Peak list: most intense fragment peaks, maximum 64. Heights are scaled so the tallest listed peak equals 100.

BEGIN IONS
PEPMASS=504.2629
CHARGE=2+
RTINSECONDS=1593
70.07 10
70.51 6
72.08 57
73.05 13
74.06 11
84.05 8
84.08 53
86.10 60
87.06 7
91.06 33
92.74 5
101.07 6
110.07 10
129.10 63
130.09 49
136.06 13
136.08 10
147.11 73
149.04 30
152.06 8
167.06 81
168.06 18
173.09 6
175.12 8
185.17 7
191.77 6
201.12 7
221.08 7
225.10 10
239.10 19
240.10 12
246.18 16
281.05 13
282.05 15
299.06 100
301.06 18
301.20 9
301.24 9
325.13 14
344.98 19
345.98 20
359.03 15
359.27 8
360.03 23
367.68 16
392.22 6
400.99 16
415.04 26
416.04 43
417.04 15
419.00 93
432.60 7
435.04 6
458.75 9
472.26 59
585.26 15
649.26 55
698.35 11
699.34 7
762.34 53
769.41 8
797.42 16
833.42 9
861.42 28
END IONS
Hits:
1. M[Oxidation]TREDIVK - probable
Modified residues: oxidation on M1 | Formula: C41H74N12O15S | Error: -0.5 ppm | Share of listed intensity explained: 44% | Bonds covered: 3 of 7 | Taxon: Segatella baroniae | Order not fixed by the main ion series: M1-D5
Fragment annotation:
immonium V: 72.08
immonium T: 74.06
immonium E-H2O: 84.05
immonium K-NH3: 84.08
immonium L/I: 86.10
y1-H2O: 129.10
y1-NH3: 130.09
y1: 147.11
y2: 246.18
b5^2: 325.13
y3: 359.27
precursor-CH4SO^2: 472.26
b5-CH4SO: 585.26
b5: 649.26
b6-CH4SO: 698.35
b6: 762.34
b7-CH4SO: 797.42
a7: 833.42
b7: 861.42

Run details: The origin of the sample is Segatella baroniae B14. Recorded for this sample: strain: B14; material: cells; medium: M2-B. Digestion was done with trypsin. The instrument in this experiment was Q Exactive HF; ions were fragmented by HCD.